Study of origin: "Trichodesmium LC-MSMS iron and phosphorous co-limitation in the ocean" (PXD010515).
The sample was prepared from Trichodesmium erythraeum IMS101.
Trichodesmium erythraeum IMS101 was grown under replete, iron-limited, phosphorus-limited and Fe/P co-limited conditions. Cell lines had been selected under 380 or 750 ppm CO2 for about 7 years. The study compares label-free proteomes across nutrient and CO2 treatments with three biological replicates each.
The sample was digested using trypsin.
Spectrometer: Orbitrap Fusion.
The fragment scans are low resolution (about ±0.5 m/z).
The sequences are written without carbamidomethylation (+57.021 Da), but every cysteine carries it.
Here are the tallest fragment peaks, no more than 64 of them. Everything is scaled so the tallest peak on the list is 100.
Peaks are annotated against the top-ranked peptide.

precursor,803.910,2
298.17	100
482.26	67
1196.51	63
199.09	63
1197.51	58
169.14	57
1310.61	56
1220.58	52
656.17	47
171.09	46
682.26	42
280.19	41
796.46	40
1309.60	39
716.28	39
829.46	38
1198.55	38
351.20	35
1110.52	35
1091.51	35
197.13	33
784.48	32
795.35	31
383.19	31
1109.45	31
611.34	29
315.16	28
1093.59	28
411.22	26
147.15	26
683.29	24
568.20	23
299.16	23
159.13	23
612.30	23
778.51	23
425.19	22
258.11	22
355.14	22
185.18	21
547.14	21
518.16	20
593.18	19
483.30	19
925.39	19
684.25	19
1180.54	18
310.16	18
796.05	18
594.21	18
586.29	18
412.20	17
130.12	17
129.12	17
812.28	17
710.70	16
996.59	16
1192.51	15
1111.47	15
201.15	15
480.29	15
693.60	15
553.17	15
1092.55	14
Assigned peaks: 129.12 is y1-H2O, 130.12 is y1-NH3, 147.15 is y1, 171.09 is a2, 199.09 is b2, 280.19 is b3-H2O, 298.17 is b3, 351.20 is y3, 383.19 is a4, 411.22 is b4, 480.29 is b5-H2O, 482.26 is y4, 483.30 is y4 isotope, 593.18 is y5-H2O, 611.34 is y5, 682.26 is y6, 795.35 is y7, 812.28 is b8, 925.39 is b9, 996.59 is b10, 1109.45 is y10, 1196.51 is y11, 1197.51 is y11 isotope, 1309.60 is y12
Suggested sequence: TPVLSGQELAEMGFK
Probability: 99%
Mods: none
Elemental formula: C71H115N17O23S
Monoisotopic mass: 1605.8072 Da
Intensity explained: 45%
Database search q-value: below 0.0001
Protein: 2-methylisocitrate lyase (Tery_4268, Q10WV9)
Taxon: Trichodesmium erythraeum
Precursor neutral mass: 1605.805 Da
Order taken from the database: T1-P2, G6-E8, G13-F14